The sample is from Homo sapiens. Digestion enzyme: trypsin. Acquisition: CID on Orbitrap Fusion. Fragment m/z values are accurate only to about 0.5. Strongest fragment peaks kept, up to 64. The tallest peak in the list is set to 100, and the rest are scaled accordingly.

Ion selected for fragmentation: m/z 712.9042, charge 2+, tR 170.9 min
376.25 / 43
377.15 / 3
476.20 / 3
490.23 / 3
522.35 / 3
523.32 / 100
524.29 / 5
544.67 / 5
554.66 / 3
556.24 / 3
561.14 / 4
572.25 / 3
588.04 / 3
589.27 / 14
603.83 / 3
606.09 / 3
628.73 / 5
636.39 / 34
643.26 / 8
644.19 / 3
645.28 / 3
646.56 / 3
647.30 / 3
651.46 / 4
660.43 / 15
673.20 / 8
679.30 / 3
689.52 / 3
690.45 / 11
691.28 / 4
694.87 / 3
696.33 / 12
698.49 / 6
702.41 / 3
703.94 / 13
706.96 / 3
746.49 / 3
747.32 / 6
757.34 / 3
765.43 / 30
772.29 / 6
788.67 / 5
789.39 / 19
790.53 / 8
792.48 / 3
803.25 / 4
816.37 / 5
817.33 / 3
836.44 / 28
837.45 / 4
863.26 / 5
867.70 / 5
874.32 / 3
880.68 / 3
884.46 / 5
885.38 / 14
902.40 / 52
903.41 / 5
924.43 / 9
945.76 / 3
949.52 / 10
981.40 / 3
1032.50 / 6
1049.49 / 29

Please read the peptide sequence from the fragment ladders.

The neutral mass of the precursor (m/z 712.9042, 2+) is 1423.794 Da.

y series read C-terminus first; origin at water plus a proton (19.018):
y1 376.25: +357.23 = K(+229.16)
y2 523.32: +147.07 = F
y3 636.39: +113.07 = L/I
y4 765.43: +129.04 = E
y5 836.44: +71.01 = A
y6 949.52: +113.08 = L/I
Beyond the last y ion, up to the whole peptide (MH+): 475.28 = an unresolved gap

In the b series, reading runs from the N-terminus and begins at a proton (1.007):
b? 476.20: +475.19 = an unresolved gap
b? 589.27: +113.07 = L/I
b? 660.43: +71.16 = A
b? 789.39: +128.96 = E
b? 902.40: +113.01 = L/I
b? 1049.49: +147.09 = F
From the end of the b ladder to the whole peptide (MH+, less water): 357.30 = K(+229.16)

The steps fix <gap 475.19>LAELFK[+229.1629], where a mass stands for residues that they leave open. L is written for L/I.

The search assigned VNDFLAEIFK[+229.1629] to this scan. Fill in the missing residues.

- VNDF: calculated 475.207, observed 475.19
Total: 1423.791 Da calculated, 1423.794 Da from the precursor.

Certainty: 99%
Peak assignments: 376.25 [y1] | 377.15 [y1 isotope] | 476.20 [b4] | 523.32 [y2] | 524.29 [y2 isotope] | 572.25 [b5-NH3] | 589.27 [b5] | 636.39 [y3] | 643.26 [b6-NH3] | 644.19 [b6-NH3 isotope] | 660.43 [b6] | 703.94 [precursor-H2O 2+] | 765.43 [y4] | 772.29 [b7-NH3] | 789.39 [b7] | 790.53 [b7 isotope] | 836.44 [y5] | 837.45 [y5 isotope] | 884.46 [b8-H2O] | 885.38 [b8-NH3] | 902.40 [b8] | 903.41 [b8 isotope] | 949.52 [y6] | 1032.50 [b9-NH3] | 1049.49 [b9]